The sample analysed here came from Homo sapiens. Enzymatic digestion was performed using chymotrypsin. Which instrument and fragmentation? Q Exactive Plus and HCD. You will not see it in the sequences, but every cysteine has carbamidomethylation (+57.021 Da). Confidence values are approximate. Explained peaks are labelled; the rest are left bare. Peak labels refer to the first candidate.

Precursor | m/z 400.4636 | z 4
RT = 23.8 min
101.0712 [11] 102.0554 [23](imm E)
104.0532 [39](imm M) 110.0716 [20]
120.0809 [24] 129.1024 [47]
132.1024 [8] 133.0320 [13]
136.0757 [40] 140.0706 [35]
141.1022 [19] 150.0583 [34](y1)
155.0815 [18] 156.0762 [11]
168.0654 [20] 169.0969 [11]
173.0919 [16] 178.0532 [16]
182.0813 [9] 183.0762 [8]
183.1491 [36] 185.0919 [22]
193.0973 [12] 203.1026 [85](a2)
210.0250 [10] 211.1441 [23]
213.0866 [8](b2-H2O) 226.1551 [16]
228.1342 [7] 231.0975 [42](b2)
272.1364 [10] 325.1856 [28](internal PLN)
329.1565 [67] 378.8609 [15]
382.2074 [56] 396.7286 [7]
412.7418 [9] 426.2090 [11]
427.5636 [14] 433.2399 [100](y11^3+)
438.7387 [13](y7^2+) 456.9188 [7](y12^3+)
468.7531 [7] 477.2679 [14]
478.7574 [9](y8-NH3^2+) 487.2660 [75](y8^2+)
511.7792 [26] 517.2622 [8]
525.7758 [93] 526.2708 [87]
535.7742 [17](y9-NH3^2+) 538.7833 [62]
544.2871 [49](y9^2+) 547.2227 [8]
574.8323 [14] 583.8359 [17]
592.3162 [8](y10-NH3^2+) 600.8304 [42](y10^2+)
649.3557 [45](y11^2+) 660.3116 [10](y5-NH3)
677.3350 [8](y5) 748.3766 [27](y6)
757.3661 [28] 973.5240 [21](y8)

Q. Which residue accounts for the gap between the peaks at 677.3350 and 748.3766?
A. Difference 71.0416, in line with alanine (A) (residue mass 71.0371).

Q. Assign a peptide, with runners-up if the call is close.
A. TEAPLNPKANREKM (99%)